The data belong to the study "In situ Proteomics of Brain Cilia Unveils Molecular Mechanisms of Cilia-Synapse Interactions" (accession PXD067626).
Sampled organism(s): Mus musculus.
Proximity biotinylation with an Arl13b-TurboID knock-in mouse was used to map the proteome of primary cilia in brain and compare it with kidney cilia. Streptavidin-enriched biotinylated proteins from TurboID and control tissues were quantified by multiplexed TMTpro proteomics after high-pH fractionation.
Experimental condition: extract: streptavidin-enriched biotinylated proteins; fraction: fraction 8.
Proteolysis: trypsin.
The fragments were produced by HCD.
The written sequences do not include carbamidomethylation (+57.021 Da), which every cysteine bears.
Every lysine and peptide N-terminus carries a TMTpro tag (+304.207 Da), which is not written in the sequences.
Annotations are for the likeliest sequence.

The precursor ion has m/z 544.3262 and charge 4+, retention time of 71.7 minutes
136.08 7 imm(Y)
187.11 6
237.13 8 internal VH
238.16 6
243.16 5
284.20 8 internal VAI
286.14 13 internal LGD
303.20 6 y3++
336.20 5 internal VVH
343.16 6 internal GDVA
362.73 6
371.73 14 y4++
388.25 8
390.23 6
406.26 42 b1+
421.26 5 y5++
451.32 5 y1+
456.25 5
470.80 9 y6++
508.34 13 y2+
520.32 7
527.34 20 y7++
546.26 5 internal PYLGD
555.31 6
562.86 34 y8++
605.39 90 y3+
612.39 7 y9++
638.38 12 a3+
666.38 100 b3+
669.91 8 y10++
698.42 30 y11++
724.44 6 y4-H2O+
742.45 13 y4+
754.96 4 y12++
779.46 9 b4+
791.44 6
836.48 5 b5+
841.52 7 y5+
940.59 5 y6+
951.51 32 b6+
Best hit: TPYLGDVAIVVHPGK (prob. 0.99)
Elemental formula: C89[13C]14H166N20[15N]4O26
Share of listed intensity explained: 90%
Protein's organism: Mus musculus
Precursor neutral mass: 2173.276 Da
Stretches of unproven order: P2-Y3